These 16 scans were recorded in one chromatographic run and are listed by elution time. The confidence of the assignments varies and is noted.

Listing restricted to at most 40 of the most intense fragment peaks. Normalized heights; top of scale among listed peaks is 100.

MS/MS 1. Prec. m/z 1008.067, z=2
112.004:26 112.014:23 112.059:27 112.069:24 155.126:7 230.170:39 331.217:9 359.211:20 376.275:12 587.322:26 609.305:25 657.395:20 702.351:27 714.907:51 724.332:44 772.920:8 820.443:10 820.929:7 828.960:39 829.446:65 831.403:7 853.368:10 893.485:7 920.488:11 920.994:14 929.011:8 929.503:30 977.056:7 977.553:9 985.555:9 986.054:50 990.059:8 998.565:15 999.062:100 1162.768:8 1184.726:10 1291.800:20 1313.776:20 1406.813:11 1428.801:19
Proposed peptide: [TMT6plex]-EIDDENK[TMT6plex]TLTK[TMT6plex] and a sodium ion in place of a proton (+21.982 Da), position not fixed by the fragments (fairly confident)
Annotation:
999.062,precursor-18^2+
714.907,y8^2+
724.332,b4
828.960,y10^2+
230.170,whole tag
587.322,b3
1291.800,y7
359.211,b1
1428.801,y8
376.275,y1
853.368,b5
331.217,a1
1162.768,y6

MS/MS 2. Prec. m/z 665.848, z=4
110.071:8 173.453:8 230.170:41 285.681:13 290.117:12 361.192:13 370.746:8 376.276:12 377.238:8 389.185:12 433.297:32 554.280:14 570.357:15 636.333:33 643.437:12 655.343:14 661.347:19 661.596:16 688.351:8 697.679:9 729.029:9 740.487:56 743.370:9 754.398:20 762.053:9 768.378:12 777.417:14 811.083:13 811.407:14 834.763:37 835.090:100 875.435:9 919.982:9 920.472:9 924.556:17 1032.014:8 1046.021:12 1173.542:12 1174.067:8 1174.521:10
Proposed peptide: [TMT6plex]-FVYDK[TMT6plex]SPEEVTGEEHGK[TMT6plex] with a sodium ion in place of a proton (+21.982 Da); the site is not settled (fairly confident)
Annotation:
230.170,whole tag
636.333,y13^3+
433.297,y2
754.398,b4
661.347,precursor-18^4+
661.596,precursor-17^4+
570.357,y3
554.280,y8^2+
777.417,b9^2+
285.681,y3^2+
361.192,y4^2+
1046.021,b14^2+
376.276,y1
762.053,y16^3+
743.370,b15^3+
729.029,y15^3+
377.238,b1
110.071,imm(H)

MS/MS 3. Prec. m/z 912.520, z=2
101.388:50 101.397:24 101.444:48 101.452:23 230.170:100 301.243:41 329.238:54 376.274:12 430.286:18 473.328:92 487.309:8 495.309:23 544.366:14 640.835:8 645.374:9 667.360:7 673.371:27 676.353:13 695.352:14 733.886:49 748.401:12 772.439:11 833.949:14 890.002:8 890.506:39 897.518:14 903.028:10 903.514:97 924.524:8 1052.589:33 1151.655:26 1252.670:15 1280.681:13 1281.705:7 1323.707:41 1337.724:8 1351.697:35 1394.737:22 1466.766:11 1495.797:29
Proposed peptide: not identified

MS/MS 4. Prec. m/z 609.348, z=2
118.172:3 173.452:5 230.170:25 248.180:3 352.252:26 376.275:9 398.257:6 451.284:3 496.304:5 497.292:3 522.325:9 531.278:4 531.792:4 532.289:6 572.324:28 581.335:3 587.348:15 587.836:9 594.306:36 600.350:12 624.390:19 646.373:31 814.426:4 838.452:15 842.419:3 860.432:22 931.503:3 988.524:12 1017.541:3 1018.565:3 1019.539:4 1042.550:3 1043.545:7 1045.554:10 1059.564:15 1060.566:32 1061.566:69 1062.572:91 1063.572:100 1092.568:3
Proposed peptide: [TMT6plex]-GGLDFTK[TMT6plex] + a sodium ion in place of a proton (+21.982 Da) (site open) (doubtful)
Annotation:
594.306,b4
230.170,whole tag
624.390,y3
376.275,y1
814.426,a6
842.419,b6
931.503,y6

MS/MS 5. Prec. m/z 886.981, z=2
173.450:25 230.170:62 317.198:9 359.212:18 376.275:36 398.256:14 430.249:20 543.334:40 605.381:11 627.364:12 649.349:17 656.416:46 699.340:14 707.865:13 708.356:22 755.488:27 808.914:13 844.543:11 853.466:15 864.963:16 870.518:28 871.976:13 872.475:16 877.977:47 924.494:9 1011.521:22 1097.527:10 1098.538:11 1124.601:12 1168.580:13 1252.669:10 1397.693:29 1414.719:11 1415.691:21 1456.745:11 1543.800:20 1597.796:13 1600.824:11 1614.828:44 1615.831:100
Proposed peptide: [TMT6plex]-SGFQISAPEATGK[TMT6plex] with a sodium ion in place of a proton (+21.982 Da) (unlocalised) (fairly confident)
Annotation:
230.170,whole tag
877.977,precursor-18^2+
376.275,y1
1397.693,b12
1011.521,y8
649.349,b4
853.466,y6
1168.580,b9
1124.601,y9
1456.745,y12
605.381,y4
1252.669,y10
924.494,y7
317.198,b1

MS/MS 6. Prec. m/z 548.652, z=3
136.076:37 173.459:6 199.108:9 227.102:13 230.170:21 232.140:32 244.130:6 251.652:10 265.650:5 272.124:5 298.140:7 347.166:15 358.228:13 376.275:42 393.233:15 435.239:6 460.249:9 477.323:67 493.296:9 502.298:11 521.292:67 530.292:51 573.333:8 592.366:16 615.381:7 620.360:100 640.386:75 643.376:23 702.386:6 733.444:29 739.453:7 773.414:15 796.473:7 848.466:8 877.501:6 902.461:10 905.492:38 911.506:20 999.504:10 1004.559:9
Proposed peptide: [TMT6plex]-GAYVIN[Deamidated]GVYTK[TMT6plex] (confident)
Annotation:
620.360,b4
640.386,y3
477.323,y2
521.292,b3
376.275,y1
905.492,b7
136.076,imm(Y)
733.444,b5
230.170,whole tag
911.506,y6
592.366,a4
358.228,b2
1004.559,b8
493.296,a3
848.466,b6
796.473,y5
739.453,y4
877.501,a7
272.124,int(N[Deamidated]GV)

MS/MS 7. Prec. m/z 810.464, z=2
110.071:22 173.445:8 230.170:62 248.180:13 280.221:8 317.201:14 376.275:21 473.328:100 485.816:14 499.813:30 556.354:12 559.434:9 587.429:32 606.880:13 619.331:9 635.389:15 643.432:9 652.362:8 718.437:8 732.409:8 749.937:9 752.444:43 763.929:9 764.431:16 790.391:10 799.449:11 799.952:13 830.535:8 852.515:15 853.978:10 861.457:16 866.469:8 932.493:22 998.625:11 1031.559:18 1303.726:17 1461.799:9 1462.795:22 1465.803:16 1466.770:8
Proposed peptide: [TMT6plex]-SPAPGEPPFIK[TMT6plex] + a sodium ion in place of a proton (+21.982 Da) (site open) (doubtful)
Annotation:
230.170,whole tag
376.275,y1
1303.726,y10
317.201,b1
790.391,b6
652.362,y10^2+
830.535,y5

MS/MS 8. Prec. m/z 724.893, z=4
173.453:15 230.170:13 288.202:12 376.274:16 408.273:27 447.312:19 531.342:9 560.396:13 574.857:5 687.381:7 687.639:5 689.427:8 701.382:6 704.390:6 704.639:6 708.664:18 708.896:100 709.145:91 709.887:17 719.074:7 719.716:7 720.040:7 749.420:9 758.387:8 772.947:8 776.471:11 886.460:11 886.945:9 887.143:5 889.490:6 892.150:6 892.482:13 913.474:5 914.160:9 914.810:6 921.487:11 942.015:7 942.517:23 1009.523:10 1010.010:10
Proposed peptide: [TMT6plex]-LK[TMT6plex]DFVSAM[Oxidation]ESSSTIQSEIAK[TMT6plex] and a sodium ion in place of a proton (+21.982 Da), position not fixed by the fragments (tentative)
Annotation:
708.896,precursor-64^4+
709.145,precursor-64^4+ iso1
408.273,b3^2+
447.312,y2
376.274,y1
560.396,y3
230.170,whole tag
776.471,y5
531.342,b5^2+
574.857,b6^2+

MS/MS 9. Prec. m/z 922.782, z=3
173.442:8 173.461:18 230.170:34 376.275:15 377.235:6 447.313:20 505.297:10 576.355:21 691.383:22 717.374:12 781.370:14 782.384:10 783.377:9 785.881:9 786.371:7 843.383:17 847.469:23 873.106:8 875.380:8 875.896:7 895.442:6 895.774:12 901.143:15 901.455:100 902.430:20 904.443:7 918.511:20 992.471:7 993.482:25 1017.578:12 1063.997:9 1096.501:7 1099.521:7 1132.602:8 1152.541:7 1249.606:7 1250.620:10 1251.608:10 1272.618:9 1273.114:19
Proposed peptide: [TMT6plex]-FQM[Oxidation]EPNTGVTFDDVAGVDEAK[TMT6plex] + a sodium ion in place of a proton (+21.982 Da) (site open) (fairly confident)
Annotation:
230.170,whole tag
993.482,y17^2+
847.469,y6
691.383,y4
576.355,y3
447.313,y2
918.511,y7
376.275,y1
781.370,b4
717.374,b4-64
1017.578,y8
505.297,b2
1251.608,y10-18
1132.602,y9
1249.606,b9
992.471,b6
377.235,b1

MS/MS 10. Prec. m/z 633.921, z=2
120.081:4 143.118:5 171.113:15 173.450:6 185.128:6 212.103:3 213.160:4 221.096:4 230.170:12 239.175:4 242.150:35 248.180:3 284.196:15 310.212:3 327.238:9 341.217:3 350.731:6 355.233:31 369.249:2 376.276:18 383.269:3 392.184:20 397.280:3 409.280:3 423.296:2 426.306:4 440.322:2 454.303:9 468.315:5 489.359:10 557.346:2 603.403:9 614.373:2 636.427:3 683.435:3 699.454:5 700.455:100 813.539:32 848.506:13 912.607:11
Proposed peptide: AVALVLPNLK[TMT6plex] (confident)
Annotation:
700.455,y4
242.150,b3
813.539,y5
355.233,b4
376.276,y1
284.196,int(VAL)
171.113,b2
230.170,whole tag
912.607,y6
489.359,y2
327.238,a4
454.303,b5
603.403,y3
185.128,int(AL)
143.118,a2
426.306,a5
213.160,int(LV)
310.212,int(VLP)
212.103,int(PN)
683.435,y4-17
397.280,int(ALVL)
423.296,int(LVLP)

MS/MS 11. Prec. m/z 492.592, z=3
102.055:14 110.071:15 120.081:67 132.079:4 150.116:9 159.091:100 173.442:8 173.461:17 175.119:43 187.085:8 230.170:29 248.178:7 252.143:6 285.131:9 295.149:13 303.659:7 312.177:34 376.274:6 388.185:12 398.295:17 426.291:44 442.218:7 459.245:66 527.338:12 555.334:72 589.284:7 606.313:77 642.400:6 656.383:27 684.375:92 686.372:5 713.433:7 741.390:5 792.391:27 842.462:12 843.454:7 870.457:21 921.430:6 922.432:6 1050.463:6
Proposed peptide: [TMT6plex]-PVEEWFFHR (confident)
Annotation:
159.091,imm(W)
684.375,b4
606.313,y4
555.334,b3
120.081,imm(F)
459.245,y3
426.291,b2
175.119,y1
312.177,y2
230.170,whole tag
656.383,a4
792.391,y5
870.457,b5
398.295,a2
110.071,imm(H)
102.055,imm(E)
295.149,y2-17
527.338,a3
842.462,a5
388.185,y5-17^2+
589.284,y4-17
442.218,y3-17
303.659,y4^2+
922.432,y6 iso1
921.430,y6

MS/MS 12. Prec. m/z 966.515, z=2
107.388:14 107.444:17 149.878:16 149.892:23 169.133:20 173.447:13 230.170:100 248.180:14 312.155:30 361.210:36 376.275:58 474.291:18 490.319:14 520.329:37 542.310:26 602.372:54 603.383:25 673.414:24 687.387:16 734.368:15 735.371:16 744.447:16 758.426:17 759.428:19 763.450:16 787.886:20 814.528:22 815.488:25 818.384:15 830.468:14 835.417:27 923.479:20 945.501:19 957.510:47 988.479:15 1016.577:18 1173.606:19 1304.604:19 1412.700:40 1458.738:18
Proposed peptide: [TMT6plex]-MIGVEAAGFGLDSGK[TMT6plex] with a sodium ion in place of a proton (+21.982 Da); the site is not settled (tentative)
Annotation:
230.170,whole tag
376.275,y1
957.510,precursor-18^2+
1412.700,b12
520.329,y3
361.210,b1
759.428,b5
1173.606,y10
474.291,b2
1458.738,y13
830.468,b6

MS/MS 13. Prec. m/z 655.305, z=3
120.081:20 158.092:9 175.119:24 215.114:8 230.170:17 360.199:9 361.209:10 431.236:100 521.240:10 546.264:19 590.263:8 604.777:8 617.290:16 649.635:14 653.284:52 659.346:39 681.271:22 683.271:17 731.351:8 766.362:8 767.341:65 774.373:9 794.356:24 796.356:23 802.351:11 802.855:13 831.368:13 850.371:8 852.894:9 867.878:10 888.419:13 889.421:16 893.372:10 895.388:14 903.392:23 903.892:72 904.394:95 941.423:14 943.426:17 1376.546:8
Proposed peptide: [TMT6plex]-MC[Carbamidomethyl]C[Carbamidomethyl]LFINDLDAGAGR plus a sodium ion in place of a proton (+21.982 Da), site not determined (fairly confident)
Annotation:
431.236,y5
659.346,y7
794.356,b4
175.119,y1
796.356,y8
681.271,b3
120.081,imm(F)
546.264,y6
230.170,whole tag
649.635,precursor-17^3+
941.423,b5
802.855,y14^2+ iso1
802.351,y14^2+
893.372,y9-17
361.209,b1
521.240,b2
360.199,y4
158.092,y1-17
766.362,a4
215.114,y2-17

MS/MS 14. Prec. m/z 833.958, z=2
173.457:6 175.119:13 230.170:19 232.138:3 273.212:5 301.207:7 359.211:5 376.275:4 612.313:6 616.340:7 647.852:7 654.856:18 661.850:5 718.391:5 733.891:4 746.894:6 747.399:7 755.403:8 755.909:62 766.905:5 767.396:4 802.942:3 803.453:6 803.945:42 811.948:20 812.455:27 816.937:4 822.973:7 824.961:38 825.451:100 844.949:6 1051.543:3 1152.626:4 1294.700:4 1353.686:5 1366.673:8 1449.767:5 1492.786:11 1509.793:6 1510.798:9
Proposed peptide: unidentified

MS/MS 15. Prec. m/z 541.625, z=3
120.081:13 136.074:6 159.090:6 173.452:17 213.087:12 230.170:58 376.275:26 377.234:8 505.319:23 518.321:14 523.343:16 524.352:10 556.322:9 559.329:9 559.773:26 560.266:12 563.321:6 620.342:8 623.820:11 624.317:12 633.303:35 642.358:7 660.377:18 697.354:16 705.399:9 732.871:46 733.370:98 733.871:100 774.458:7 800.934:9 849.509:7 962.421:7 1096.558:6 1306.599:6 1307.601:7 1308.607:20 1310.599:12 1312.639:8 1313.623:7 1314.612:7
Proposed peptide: [TMT6plex]-FWAAYIDEK[TMT6plex] with a sodium ion in place of a proton (+21.982 Da) (unlocalised) (fairly confident)
Annotation:
230.170,whole tag
376.275,y1
505.319,y2
120.081,imm(F)
624.317,y3-18
623.820,y8^2+
705.399,b4
377.234,b1
159.090,imm(W)
563.321,b2
136.074,imm(Y)

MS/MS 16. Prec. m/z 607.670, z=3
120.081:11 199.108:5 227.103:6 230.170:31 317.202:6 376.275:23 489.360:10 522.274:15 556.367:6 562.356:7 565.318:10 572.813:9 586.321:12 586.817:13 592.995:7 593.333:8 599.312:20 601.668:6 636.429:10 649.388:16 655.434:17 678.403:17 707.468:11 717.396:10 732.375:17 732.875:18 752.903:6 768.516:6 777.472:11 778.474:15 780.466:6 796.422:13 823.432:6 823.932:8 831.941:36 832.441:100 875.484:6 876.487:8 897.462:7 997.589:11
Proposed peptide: [TMT6plex]-SFTLVFPESWK[TMT6plex] plus a sodium ion in place of a proton (+21.982 Da), site not determined (fairly confident)
Annotation:
230.170,whole tag
376.275,y1
678.403,b4
649.388,y3
120.081,imm(F)
777.472,b5
565.318,b3
562.356,y2
897.462,y5
601.668,precursor-18^3+
752.903,y10^2+
317.202,b1

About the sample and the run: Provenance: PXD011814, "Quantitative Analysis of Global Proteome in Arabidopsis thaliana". Derived from Arabidopsis thaliana. Sample details: material: seedling. For digestion, trypsin was used. Which instrument and fragmentation? Q Exactive and HCD.